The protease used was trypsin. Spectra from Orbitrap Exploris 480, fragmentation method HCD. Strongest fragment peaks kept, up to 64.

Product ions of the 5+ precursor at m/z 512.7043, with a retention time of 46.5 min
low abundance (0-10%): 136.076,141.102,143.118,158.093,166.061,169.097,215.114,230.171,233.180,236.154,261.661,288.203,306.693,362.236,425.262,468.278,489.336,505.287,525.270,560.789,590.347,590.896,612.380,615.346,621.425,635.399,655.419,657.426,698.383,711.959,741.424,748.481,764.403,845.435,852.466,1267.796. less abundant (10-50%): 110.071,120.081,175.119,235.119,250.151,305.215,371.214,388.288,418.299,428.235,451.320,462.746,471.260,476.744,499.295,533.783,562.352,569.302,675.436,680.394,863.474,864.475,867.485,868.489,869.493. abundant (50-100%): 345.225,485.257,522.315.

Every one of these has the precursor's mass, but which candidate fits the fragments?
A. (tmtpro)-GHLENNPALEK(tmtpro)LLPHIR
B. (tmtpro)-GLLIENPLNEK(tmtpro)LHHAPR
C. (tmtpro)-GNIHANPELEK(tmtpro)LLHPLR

A, i.e. (tmtpro)-GHLENNPALEK(tmtpro)LLPHIR. Matches among the b and y ions: 21 for A, 2 for B and 11 for C.

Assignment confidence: 99%
Marked peaks: {"b6^2": 485.257, "y4": 522.315, "y1": 175.119, "cleaved tag": 305.215, "b2": 499.295, "b5^2": 428.235, "internal-PH": 235.119, "Imm-H": 110.071, "b4^2": 371.214, "b8^2": 569.302, "b6-NH3^2": 476.744, "internal-LEK(tmtpro)": 675.436, "b7^2": 533.783, "internal-EK(tmtpro)": 562.352, "b2^2": 250.151, "y9^2": 711.959, "y4-NH3": 505.287, "y1-NH3": 158.093, "b3": 612.380, "y3": 425.262, "y4^2": 261.661, "y5": 635.399, "b3^2": 306.693, "b8-NH3^2": 560.789, "internal-PA": 169.097, "y8^2": 655.419, "internal-LEK(tmtpro)-H2O": 657.426, "y2": 288.203, "b4": 741.424, "y6": 748.481, "b1": 362.236, "internal-PA-CO": 141.102, "b7-NH3^2": 525.270, "y7^2": 590.896}